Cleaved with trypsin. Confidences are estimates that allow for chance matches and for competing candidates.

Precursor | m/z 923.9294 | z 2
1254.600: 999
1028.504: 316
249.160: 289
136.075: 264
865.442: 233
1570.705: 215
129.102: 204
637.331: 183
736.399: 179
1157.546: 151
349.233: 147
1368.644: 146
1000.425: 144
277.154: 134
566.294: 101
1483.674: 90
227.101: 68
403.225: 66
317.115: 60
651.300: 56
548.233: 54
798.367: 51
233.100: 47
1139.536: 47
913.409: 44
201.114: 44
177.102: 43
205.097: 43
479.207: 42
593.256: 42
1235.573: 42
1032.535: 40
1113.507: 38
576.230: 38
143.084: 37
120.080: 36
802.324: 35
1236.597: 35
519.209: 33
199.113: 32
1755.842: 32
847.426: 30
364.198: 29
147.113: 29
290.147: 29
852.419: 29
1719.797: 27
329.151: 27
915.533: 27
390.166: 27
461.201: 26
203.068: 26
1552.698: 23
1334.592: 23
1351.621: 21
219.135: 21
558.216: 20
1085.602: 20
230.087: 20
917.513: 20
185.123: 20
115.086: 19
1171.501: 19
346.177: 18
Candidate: YLSDNPEYEVAYLDR [very high]
Modified residues: none
Molecular formula: C83H119N19O29
Precursor error: +1.2 ppm
Share of listed intensity explained: 70%
Backbone bonds with an ion: 11 of 14
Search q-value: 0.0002
Neutral mass: 1845.844 Da
Specificity: one end was not made by the enzyme
Stretches of unproven order: Y1-L2, Y12-L13, D14-R15
Fragment matches: 136.075 [immonium Y], 203.068 [internal SD], 227.101 [internal PE], 249.160 [a2], 277.154 [b2], 290.147 [y2], 346.177 [b3-H2O], 390.166 [internal PEY], 461.201 [b4-H2O], 519.209 [internal PEYE], 566.294 [y4], 576.230 [b5-NH3], 593.256 [b5], 637.331 [y5], 736.399 [y6], 802.324 [b7-NH3], 847.426 [y7-H2O], 865.442 [y7], 1028.504 [y8], 1139.536 [y9-H2O], 1157.546 [y9], 1236.597 [y10-H2O], 1254.600 [y10], 1351.621 [y11-NH3], 1368.644 [y11], 1483.674 [y12], 1552.698 [y13-H2O], 1570.705 [y13]